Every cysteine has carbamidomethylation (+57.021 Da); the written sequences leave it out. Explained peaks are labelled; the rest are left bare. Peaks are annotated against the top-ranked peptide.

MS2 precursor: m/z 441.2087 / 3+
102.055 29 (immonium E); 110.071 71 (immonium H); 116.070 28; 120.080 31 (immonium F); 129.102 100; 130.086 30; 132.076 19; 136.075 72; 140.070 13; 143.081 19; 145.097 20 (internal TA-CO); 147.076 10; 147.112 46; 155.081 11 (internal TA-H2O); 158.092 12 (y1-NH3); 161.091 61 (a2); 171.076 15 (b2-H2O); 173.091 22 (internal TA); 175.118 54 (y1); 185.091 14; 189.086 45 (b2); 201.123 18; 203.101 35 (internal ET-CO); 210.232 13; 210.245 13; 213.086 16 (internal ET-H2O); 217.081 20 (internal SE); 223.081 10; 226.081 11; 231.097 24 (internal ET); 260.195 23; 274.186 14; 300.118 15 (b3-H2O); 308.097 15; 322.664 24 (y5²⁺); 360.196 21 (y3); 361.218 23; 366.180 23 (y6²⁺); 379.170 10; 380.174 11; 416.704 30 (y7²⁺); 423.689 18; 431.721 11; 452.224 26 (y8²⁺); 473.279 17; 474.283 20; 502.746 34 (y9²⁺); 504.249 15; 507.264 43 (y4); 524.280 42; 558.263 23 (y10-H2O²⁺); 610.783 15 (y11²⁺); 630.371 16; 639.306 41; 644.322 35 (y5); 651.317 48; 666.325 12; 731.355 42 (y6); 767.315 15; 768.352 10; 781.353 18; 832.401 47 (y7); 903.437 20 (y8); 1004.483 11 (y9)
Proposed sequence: TSETATSHFNAR
Probability: 99%
Chemical formula: C54H84N18O21
Calculated mass: 1320.6058 Da
Precursor error: -1.2 ppm
Explained intensity: 52%
Cleavages seen: 10 of 11
Protein match: Outer dynein arm protein 1-like (LOC116302271, A0A6P8IKC0)
Order not fixed by the main ion series: N10-A11

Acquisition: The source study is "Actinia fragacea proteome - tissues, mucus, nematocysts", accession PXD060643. This one is from Actinia fragacea. The sample: extract: SDT buffer protein extract, trypsin digest. The protein sample was treated with trypsin for digestion. Tandem mass spectra were obtained on Q Exactive HF by means of HCD fragmentation.